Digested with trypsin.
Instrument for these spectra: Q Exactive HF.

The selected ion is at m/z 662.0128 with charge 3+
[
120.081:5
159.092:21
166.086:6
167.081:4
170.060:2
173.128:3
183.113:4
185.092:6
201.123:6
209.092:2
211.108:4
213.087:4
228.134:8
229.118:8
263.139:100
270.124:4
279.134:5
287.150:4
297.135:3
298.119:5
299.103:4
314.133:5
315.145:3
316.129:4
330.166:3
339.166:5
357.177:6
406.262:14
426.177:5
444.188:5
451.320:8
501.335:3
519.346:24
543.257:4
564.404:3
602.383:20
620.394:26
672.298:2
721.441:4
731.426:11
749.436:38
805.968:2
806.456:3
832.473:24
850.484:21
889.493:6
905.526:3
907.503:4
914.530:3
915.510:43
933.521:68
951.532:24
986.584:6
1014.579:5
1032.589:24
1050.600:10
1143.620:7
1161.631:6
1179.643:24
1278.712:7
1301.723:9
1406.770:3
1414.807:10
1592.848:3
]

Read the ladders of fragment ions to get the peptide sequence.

Precursor neutral mass is 1983.017 Da (m/z 662.0128, charge state 3+).

b series, read from the N-terminus, beginning at a proton (1.007):
b1 406.262: +405.255 = T with the terminal +304.21
b2 519.346: +113.084 = L/I
b3 620.394: +101.048 = T
b4 749.436: +129.042 = E
b5 850.484: +101.048 = T
b6 951.532: +101.048 = T
b7 1050.600: +99.068 = V
b8 1179.643: +129.043 = E
b9 1278.712: +99.069 = V
b10 1406.770: +128.058 = Q
b11 1592.848: +186.078 = W
The whole peptide (MH+ - H2O) lies 373.17 above the last b ion, matching a gap, left open

The steps fix (tmtpro)-TLTETTVEVQW<373.17>, where a mass stands for residues that they leave open. L = Leu or Ile.

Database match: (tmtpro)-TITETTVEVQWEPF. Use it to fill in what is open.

The gap of 373.17 is EPF, calculated 373.164.
Peptide mass: 1983.016 Da (calculated).

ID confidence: 0.99
Peak assignments: {"166.09": "y1", "263.14": "y2", "406.26": "b1", "519.35": "b2", "620.39": "b3", "749.44": "b4", "850.48": "b5", "951.53": "b6", "1050.60": "b7", "1179.64": "b8", "1278.71": "b9", "1406.77": "b10", "1592.85": "b11", "501.34": "b2-H2O", "602.38": "b3-H2O", "731.43": "b4-H2O", "832.47": "b5-H2O", "933.52": "b6-H2O", "1032.59": "b7-H2O", "1161.63": "b8-H2O", "721.44": "a4", "173.13": "int TV-CO", "183.11": "int TV-H2O", "201.12": "int TV", "211.11": "int VE-H2O", "228.13": "int VQ", "229.12": "int VE", "287.15": "int QW-CO", "298.12": "int WE-H2O", "315.15": "int QW", "316.13": "int WE", "330.17": "int TVE", "339.17": "int EVQ-H2O", "357.18": "int EVQ", "426.18": "int QWE-H2O", "444.19": "int QWE", "543.26": "int EVQW", "120.08": "imm F", "159.09": "imm W"}